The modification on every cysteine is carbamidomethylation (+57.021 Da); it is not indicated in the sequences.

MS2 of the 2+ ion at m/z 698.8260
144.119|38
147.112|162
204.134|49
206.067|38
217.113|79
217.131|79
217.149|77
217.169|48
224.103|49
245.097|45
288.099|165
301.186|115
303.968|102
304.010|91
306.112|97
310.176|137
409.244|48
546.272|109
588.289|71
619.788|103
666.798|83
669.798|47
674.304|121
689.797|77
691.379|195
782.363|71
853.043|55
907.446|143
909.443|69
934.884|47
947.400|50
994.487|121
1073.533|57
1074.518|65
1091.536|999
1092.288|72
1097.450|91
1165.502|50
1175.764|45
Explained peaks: 147.112: y1+; 310.176: y2+; 409.244: y3+; 691.379: y6+; 907.446: y8+; 994.487: y9+; 1091.536: y10+; 546.272: y10++; 619.788: y11++; 306.112: b3+; 1073.533: y10-H2O+; 1074.518: y10-NH3+; 288.099: b3-H2O+; 245.097: int M[+15.9949]P
Rank 1: GTM[+15.9949]PSSEGPQVYK (confidence 0.99)
Modified residues: oxidation on M3
Monoisotopic mass: 1395.6340 Da
Precursor error: +2.4 ppm
Matched intensity: 59%
Bonds covered: 8 of 12
From protein: Sarcoglycan delta (SGCD, E1BPR7)
Location: 11-23
Taxon: Bos taurus
Residues whose order the peaks leave open: G1-T2, S6-E7, G8-Q10

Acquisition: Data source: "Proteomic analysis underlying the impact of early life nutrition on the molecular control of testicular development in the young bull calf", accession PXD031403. Sampled organism(s): Bos taurus. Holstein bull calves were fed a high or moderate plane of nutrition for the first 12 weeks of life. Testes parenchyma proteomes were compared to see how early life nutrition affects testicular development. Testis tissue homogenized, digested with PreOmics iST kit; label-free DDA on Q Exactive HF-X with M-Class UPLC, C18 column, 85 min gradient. Experimental condition: material: testes parenchyma. Digestion was done with trypsin. Precursor fragmentation: HCD.